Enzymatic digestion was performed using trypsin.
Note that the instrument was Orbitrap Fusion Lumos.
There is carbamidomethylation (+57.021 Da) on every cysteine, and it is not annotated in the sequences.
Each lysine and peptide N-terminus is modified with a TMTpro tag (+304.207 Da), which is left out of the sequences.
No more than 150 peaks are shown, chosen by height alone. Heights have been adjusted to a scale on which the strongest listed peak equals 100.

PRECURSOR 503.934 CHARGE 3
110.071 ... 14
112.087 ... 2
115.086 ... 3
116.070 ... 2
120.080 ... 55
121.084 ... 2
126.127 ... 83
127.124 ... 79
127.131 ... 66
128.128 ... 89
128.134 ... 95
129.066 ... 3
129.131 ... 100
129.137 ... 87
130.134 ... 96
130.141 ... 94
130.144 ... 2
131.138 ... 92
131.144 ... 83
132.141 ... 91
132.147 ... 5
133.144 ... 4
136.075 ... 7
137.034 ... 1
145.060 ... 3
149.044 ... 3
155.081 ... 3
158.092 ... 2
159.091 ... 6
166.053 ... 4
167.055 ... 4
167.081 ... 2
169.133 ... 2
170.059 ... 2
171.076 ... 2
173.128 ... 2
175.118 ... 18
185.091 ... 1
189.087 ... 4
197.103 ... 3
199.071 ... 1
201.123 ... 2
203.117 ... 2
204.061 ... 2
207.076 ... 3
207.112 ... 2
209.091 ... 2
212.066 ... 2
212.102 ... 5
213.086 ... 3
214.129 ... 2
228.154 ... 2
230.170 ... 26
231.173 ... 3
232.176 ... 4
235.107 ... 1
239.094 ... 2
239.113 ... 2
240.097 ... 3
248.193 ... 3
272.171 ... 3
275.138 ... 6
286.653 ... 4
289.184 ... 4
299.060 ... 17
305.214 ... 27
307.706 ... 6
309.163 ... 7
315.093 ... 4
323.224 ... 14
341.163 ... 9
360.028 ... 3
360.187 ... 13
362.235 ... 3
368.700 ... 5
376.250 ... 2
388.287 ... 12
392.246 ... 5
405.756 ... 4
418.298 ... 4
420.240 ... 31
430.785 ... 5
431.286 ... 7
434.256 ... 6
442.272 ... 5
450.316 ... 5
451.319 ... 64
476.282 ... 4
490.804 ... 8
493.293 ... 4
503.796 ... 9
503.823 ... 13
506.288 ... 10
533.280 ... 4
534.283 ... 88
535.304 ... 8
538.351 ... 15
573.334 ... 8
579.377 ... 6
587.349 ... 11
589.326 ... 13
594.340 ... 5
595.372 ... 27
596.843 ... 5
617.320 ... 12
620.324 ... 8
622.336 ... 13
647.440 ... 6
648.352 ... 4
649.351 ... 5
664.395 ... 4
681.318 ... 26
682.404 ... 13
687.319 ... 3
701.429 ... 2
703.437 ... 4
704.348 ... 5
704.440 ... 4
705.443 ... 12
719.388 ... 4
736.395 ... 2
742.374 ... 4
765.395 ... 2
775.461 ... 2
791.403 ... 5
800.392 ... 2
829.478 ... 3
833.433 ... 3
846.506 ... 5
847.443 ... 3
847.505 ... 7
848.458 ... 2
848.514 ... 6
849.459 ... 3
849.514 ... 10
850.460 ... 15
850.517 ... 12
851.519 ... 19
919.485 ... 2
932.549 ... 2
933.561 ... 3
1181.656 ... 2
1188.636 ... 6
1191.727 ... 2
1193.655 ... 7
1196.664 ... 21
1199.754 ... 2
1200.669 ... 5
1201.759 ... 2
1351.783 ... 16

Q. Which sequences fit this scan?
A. {"DNM[Oxidation]FSGSK": "99%"}

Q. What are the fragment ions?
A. reporter (129.131), reporter (130.134), reporter (128.134), reporter (130.141), reporter (131.138), reporter (132.141), reporter (128.128), b2 (534.283), reporter (129.137), reporter (131.144), reporter (126.127), reporter (127.124), reporter (127.131), y1 (451.319), imm(F) (120.080), b1 (420.240), y3 (595.372), cleaved tag (305.214), b3 (681.318), y2 (538.351), y4 (682.404), b3-CH4SO (617.320), a2 (506.288), a1 (392.246), reporter (132.147), reporter (133.144), y3-H2O++ (289.184), y4-H2O (664.395), y5 (829.478), reporter (130.144), imm(F) isotope (121.084)

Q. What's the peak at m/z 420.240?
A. That peak, m/z 420.240, is b1: the first residue (D), charge 1+.

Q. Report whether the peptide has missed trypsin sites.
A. No site was missed.

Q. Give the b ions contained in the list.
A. b1, b2 and b3.

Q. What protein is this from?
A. Glucose-6-phosphate isomerase (Gpi, P06745), residues 82 to 89; it is shared, with other genes numbering 1.